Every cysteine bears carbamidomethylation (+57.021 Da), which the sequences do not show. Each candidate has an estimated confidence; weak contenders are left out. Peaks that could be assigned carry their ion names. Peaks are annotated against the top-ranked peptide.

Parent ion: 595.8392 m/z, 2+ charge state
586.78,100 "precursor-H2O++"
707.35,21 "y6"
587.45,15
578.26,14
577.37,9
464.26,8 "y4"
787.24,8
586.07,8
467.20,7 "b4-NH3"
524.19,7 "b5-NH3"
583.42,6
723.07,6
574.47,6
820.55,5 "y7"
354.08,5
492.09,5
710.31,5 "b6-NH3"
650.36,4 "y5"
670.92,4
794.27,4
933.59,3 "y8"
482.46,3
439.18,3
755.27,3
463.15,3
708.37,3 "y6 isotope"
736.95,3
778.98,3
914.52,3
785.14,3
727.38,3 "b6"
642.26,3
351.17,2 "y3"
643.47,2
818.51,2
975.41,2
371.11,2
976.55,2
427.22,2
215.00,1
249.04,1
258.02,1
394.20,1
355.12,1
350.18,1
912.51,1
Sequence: QELLGWLAEK(+4) (confident)
Mods: a SILAC label on K10; Chemical formula: C55H83[2H]4N13O16; Calculated mass: 1189.6645 Da; Mass error: -0.5 ppm; Share of listed intensity explained: 56%; Backbone bonds with an ion: 6 of 9; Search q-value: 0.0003; From protein: Cytoskeleton-associated protein 5 (CKAP5, Q14008); Residues: 996-1005

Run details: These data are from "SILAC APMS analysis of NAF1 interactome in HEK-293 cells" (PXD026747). The sample is from Homo sapiens. Conditions of this sample: strain: Flp-In T-REx 293; material: cells; time: 3 h induction. Protein digestion was performed with trypsin. For these measurements the instrument was LTQ Orbitrap Elite. Low-resolution MS/MS; allow 0.5 m/z on fragment masses.